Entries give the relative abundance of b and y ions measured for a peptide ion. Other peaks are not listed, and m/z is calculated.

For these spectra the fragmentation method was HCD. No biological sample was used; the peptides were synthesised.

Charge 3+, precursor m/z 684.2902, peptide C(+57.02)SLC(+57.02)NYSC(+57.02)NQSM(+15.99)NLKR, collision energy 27
> 175.119 19 (y1)
> 248.070 42 (b2)
> 361.154 27 (b3)
> 382.708 5 (y6²⁺)
> 503.759 8 (y8²⁺)
> 521.185 8 (b4)
> 530.341 5 (y4)
> 583.774 12 (y9²⁺)
> 627.290 45 (y10²⁺)
> 635.228 6 (b5)
> 708.822 32 (y11²⁺)
> 764.408 18 (y6)
> 765.843 65 (y12²⁺)
> 845.858 100 (y13²⁺)
> 892.467 6 (y7)
> 902.400 75 (y14²⁺)
> 945.916 25 (y15²⁺)
> 1006.510 8 (y8)
> 1166.541 5 (y9)
> 1253.573 9 (y10)
> 1748.650 5 (b14)

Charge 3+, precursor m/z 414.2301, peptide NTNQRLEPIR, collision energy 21
> 175.119 3 (y1)
> 193.132 4 (y3²⁺)
> 216.098 12 (b2)
> 288.203 2 (y2)
> 385.256 33 (y3)
> 392.245 6 (y6²⁺)
> 428.717 2 (b7²⁺)
> 456.275 24 (y7²⁺)
> 513.296 100 (y8²⁺)
> 514.298 8 (y4)
> 563.820 45 (y9²⁺)
> 627.382 3 (y5)

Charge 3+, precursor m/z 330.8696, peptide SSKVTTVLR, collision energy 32
> 175.071 6 (b2)
> 175.119 94 (y1)
> 288.203 100 (y2)
> 303.166 7 (b3)
> 387.271 60 (y3)
> 402.235 13 (b4)
> 488.319 31 (y4)
> 503.282 5 (b5)
> 589.367 21 (y5)
> 688.435 23 (y6)

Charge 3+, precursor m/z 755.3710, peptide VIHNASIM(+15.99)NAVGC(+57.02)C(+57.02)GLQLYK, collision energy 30
> 147.113 16 (y1)
> 310.176 15 (y2)
> 350.219 6 (b3)
> 423.260 8 (y3)
> 441.729 21 (b8²⁺)
> 464.262 3 (b4)
> 498.750 38 (b9²⁺)
> 521.246 7 (y8²⁺)
> 534.269 39 (b10²⁺)
> 535.299 9 (b5)
> 551.319 6 (y4)
> 622.331 10 (b6)
> 721.424 12 (y6)
> 735.415 11 (b7)
> 881.455 21 (y7)
> 882.450 25 (b8)
> 996.493 9 (b9)
> 1041.486 11 (y8)
> 1067.530 24 (b10)
> 1098.507 100 (y9)
> 1166.599 8 (b11)
> 1197.575 33 (y10)

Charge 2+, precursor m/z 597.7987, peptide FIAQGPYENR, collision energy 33
> 175.119 9 (y1)
> 261.160 31 (b2)
> 289.162 11 (y2)
> 332.197 7 (b3)
> 339.664 4 (y5²⁺)
> 368.175 3 (y6²⁺)
> 418.204 4 (y3)
> 517.277 2 (b5)
> 581.268 4 (y4)
> 678.321 26 (y5)
> 735.342 79 (y6)
> 863.401 25 (y7)
> 934.438 100 (y8)
> 1047.522 3 (y9)

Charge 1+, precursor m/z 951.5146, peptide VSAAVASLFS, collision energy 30
> 187.108 3 (b2)
> 253.118 12 (y2)
> 258.145 16 (b3)
> 329.182 100 (b4)
> 366.202 2 (y3)
> 428.250 31 (b5)
> 499.287 15 (b6)
> 524.271 2 (y5)
> 586.320 8 (b7)
> 623.340 1 (y6)
> 699.404 7 (b8)
> 846.472 2 (b9)

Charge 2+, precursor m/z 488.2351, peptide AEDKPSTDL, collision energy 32
> 132.102 62 (y1)
> 201.087 59 (b2)
> 247.129 37 (y2)
> 316.114 12 (b3)
> 348.177 5 (y3)
> 422.688 2 (b8²⁺)
> 435.209 5 (y4)
> 444.209 7 (b4)
> 532.261 100 (y5)
> 541.262 4 (b5)
> 628.294 5 (b6)
> 660.356 18 (y6)
> 729.341 10 (b7)
> 775.383 83 (y7)
> 844.368 47 (b8)
> 904.426 17 (y8)

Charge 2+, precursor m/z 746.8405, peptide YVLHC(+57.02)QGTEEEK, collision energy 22
> 147.113 11 (y1)
> 263.139 24 (b2)
> 276.155 18 (y2)
> 376.223 6 (b3)
> 405.198 9 (y3)
> 513.282 23 (b4)
> 534.241 4 (y4)
> 559.233 53 (y9²⁺)
> 609.266 3 (b10²⁺)
> 615.775 100 (y10²⁺)
> 635.288 3 (y5)
> 665.309 11 (y11²⁺)
> 673.313 7 (b5)
> 673.788 4 (b11²⁺)
> 692.310 10 (y6)
> 801.371 6 (b6)
> 820.368 8 (y7)
> 858.393 3 (b7)
> 980.399 30 (y8)
> 1088.483 8 (b9)
> 1117.458 23 (y9)
> 1217.526 18 (b10)
> 1230.542 12 (y10)
> 1346.568 10 (b11)